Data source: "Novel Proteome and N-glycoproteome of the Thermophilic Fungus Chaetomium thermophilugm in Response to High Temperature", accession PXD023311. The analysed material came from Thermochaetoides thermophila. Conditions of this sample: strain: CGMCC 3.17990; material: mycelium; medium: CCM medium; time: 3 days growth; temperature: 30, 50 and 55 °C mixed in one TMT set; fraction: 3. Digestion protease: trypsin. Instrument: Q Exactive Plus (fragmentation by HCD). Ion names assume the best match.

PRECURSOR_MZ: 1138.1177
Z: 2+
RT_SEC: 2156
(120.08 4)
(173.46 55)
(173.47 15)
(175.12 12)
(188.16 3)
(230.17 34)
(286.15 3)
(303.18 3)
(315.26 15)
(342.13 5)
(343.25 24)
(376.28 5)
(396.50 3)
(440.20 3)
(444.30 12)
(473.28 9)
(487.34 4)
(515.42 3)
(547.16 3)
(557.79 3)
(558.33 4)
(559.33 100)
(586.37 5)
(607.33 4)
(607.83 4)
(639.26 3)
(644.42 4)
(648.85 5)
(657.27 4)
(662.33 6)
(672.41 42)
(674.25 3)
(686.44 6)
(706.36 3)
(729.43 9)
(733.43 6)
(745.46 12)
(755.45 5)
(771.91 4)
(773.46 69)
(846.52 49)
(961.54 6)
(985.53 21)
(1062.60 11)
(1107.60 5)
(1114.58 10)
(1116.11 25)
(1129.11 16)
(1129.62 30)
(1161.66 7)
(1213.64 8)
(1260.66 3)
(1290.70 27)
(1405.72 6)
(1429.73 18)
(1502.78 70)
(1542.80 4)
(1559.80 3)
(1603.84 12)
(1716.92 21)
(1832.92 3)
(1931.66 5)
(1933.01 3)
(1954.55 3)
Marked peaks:
- y1, 175.12
- y2, 303.18
- y4, 473.28
- y5, 586.37
- y6, 733.43
- y7, 846.52
- y8, 961.54
- y9, 1062.60
- y10, 1161.66
- y11, 1290.70
- y12, 1405.72
- y13, 1502.78
- y14, 1603.84
- y15, 1716.92
- y17, 1933.01
- b1, 343.25
- b2, 444.30
- b3, 559.33
- b4, 672.41
- b5, 773.46
- b7, 985.53
- b8, 1114.58
- b9, 1213.64
- b11, 1429.73
- b12, 1542.80
- y2-NH3, 286.15
- b5-H2O, 755.45
- a1, 315.26
- a4, 644.42
- a5, 745.46
- precursor-H2O++, 1129.11
- precursor-NH3++, 1129.62
- internal PDE, 342.13
- internal PDEVTD, 657.27
- imm F, 120.08
- whole tag, 230.17
Shortlist: {"[TMT6plex]-LTDLTPDEVTDLFLAVQR": "99%"}
PTMs: a TMT 6/10/11-plex tag on the N-terminus
Elemental formula: C99[13C]4H168N23[15N]O33
Mass error: -4.5 ppm
Intensity explained: 78%
Protein's organism: Chaetomium thermophilum
Observed mass: 2274.221 Da
Residues whose order the peaks leave open: A15-V16